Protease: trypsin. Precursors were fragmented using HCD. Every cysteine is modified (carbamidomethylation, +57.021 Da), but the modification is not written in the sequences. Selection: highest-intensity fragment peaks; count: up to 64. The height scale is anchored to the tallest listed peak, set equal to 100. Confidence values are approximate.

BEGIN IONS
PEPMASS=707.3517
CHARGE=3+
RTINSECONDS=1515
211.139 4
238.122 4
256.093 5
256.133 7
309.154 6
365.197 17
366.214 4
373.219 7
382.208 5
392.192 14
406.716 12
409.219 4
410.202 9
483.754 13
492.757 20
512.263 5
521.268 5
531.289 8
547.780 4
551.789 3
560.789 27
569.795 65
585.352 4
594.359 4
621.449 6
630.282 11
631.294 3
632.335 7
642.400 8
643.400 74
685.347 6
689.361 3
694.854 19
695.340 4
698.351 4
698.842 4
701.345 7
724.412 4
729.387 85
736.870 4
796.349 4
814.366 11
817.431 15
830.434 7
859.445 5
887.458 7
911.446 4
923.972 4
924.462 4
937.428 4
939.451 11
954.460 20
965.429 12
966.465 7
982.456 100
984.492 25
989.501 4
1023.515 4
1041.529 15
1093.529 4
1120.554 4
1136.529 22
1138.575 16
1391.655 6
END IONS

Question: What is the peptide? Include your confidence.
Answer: [+43.0058]-TEEARPSPAPGPGTPTGTPTR, probability 99%

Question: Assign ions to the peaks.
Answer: 982.456 [b9], 729.387 [y7], 569.795 [y12^2], 560.789 [y12-H2O^2], 1136.529 [b11], 492.757 [y10^2], 954.460 [a9], 365.197 [y7^2], 1138.575 [y12], 1041.529 [y11], 483.754 [y10-H2O^2], 965.429 [b9-NH3], 406.716 [y8-H2O^2], 814.366 [b7], 630.282 [b5], 410.202 [int PGPGT], 531.289 [y5], 887.458 [y9], 701.345 [precursor-H2O^3], 632.335 [y6], 373.219 [y3], 830.434 [y8], 1391.655 [b14], 309.154 [int PGPG], 256.093 [b2-H2O], 521.268 [y11^2], 512.263 [y11-H2O^2], 859.445 [y18^2], 1023.515 [y11-H2O], 796.349 [b7-H2O], 923.972 [y19^2], 736.870 [y16-H2O^2]